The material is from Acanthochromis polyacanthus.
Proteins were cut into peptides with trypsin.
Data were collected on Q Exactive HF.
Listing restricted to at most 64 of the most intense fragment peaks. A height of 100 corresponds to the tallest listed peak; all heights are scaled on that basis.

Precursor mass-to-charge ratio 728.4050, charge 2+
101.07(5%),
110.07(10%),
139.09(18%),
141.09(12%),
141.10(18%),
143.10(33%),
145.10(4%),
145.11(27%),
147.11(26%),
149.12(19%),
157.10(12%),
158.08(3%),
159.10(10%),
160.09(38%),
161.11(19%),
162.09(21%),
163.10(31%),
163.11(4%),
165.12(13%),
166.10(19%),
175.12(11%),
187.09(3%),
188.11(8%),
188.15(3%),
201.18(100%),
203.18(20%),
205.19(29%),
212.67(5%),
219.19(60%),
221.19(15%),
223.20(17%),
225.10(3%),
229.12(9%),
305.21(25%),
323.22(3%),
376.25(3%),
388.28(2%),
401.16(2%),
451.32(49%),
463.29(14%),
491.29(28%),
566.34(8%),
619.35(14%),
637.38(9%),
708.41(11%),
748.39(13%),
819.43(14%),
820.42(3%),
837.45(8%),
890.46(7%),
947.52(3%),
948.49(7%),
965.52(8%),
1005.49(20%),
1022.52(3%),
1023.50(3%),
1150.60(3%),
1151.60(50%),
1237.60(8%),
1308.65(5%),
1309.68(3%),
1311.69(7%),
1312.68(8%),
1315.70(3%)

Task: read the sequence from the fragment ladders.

In neutral form, the 2+ precursor at m/z 728.4050 has a mass of 1454.795 Da.

y series, reading in from the C-terminus, initial value water plus a proton (19.018):
y1 451.32: +432.30 = K(+304.21)
y2 566.34: +115.02 = D
y3 637.38: +71.04 = A
y4 708.41: +71.03 = A
y5 837.45: +129.04 = E
y6 965.52: +128.07 = Q
From: last y ion; to: whole peptide (MH+); difference: 490.28 = W with the terminal +304.21

For the b series, read from the N-terminus and start from a proton (1.007):
b1 491.29: +490.28 = W with the terminal +304.21
b2 619.35: +128.06 = Q
b3 748.39: +129.04 = E
b4 819.43: +71.04 = A
b5 890.46: +71.03 = A
b6 1005.49: +115.03 = D
MH+ less water exceeds the last b ion by 432.30, corresponding to K(+304.21)

Sequence matched: [iTRAQ8plex]-WQEAADK[iTRAQ8plex] (theoretical mass 1454.798 Da).

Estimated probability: 0.99
Labelled peaks: 101.07 [imm(Q)] | 305.21 [whole tag] | 451.32 [y1] | 463.29 [a1] | 491.29 [b1] | 566.34 [y2] | 619.35 [b2] | 637.38 [y3] | 708.41 [y4] | 748.39 [b3] | 819.43 [b4] | 820.42 [y5-NH3] | 837.45 [y5] | 890.46 [b5] | 948.49 [y6-NH3] | 965.52 [y6] | 1005.49 [b6]